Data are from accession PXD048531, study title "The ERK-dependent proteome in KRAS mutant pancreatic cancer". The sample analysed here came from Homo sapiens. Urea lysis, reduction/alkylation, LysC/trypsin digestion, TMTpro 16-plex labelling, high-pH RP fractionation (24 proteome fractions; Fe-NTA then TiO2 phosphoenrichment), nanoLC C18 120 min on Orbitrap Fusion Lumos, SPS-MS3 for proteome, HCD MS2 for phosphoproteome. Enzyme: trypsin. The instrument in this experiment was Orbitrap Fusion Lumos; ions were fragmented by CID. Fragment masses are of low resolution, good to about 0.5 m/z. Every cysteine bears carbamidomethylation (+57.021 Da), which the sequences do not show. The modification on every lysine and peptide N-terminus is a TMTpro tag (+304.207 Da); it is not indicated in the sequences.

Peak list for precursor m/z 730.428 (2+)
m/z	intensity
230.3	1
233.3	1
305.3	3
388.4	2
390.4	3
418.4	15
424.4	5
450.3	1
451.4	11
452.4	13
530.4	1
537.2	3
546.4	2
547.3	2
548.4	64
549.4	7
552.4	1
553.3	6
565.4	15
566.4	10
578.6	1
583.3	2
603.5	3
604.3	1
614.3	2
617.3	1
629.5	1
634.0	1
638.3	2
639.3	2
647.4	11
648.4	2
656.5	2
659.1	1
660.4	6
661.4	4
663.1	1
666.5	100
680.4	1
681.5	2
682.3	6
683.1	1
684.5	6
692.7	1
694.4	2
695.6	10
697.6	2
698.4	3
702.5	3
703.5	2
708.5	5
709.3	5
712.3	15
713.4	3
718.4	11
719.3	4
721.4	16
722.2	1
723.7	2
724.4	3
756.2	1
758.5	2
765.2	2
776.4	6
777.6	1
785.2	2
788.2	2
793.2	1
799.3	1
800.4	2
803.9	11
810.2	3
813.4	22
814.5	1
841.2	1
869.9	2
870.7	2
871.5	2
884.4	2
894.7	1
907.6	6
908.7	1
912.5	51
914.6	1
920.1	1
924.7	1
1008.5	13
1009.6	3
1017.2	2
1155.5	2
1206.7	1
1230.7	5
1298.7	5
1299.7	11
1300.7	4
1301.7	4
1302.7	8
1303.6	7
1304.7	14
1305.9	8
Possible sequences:
* FTMEVPK [near certain]
Modified residues: only the fixed ones | Elemental formula: C55[13C]14H112N10[15N]4O17S | Calculated monoisotopic mass: 1458.8402 Da | Intensity explained: 55% | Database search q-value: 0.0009 | From protein: Stalled ribosome sensor GCN1 (GCN1, Q92616) | Organism: Homo sapiens
Fragment matches: 451.4 -> y1+; 548.4 -> y2+; 647.4 -> y3+; 776.4 -> y4+; 907.6 -> y5+; 1008.5 -> y6+; 452.4 -> b1+; 553.3 -> b2+; 684.5 -> b3+; 813.4 -> b4+; 912.5 -> b5+; 758.5 -> y4-H2O+; 666.5 -> b3-H2O+; 424.4 -> a1+; 884.4 -> a5+; 721.4 -> prec-H2O++; 549.4 -> y2+ isotope; 648.4 -> y3+ isotope; 814.5 -> b4+ isotope; 908.7 -> y5+ isotope